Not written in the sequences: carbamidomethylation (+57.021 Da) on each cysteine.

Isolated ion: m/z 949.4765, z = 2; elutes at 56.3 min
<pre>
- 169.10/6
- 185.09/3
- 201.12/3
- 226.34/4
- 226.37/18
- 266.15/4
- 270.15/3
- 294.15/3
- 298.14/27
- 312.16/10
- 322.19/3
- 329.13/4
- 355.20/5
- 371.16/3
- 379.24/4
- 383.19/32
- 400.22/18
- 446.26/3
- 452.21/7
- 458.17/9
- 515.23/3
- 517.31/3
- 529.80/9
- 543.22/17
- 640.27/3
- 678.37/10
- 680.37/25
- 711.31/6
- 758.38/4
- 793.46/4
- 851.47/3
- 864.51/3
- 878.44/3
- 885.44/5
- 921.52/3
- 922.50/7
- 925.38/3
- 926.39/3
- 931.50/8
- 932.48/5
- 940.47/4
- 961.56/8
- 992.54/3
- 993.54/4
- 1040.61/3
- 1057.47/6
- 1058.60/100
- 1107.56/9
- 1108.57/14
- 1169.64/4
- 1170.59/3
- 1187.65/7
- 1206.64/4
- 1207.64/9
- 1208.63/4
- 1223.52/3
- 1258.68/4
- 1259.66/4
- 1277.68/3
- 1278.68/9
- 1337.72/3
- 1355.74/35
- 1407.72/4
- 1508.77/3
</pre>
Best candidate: [Gln->pyro-Glu]-QSLACPAEPPALPHGLEK [very strong, 99%]
Modified residues: cyclisation to pyroglutamate on the N-terminus
Formula: C84H132N22O26S
Backbone bonds with an ion: 10 of 17
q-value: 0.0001
From protein: Protein Shroom2 (SHROOM2, Q13796)
Residues: 1227-1244
Order taken from the database: Q1-L3, P10-A11, P13-H14, G15-K18
Peak identities: internal-PA (169.10), internal-SL (201.12), internal-PPA (266.15), b3-H2O (294.15), internal-PAE (298.14), b3 (312.16), internal-ACP (329.13), a4 (355.20), internal-PPAL (379.24), b4 (383.19), y4 (446.26), internal-CPAE (458.17), a5 (515.23), y10²⁺ (529.80), b5 (543.22), b6 (640.27), y13²⁺ (678.37), y6 (680.37), b7 (711.31), y14²⁺ (758.38), y7 (793.46), y17-NH3²⁺ (885.44), precursor-H2O²⁺ (940.47), y9 (961.56), y10 (1058.60), y11-H2O (1169.64), y11 (1187.65), y12 (1258.68), y13-H2O (1337.72), y13 (1355.74)

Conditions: The sample analysed here came from Homo sapiens. Protein digestion was performed with trypsin. Instrument: Orbitrap Exploris 480, HCD.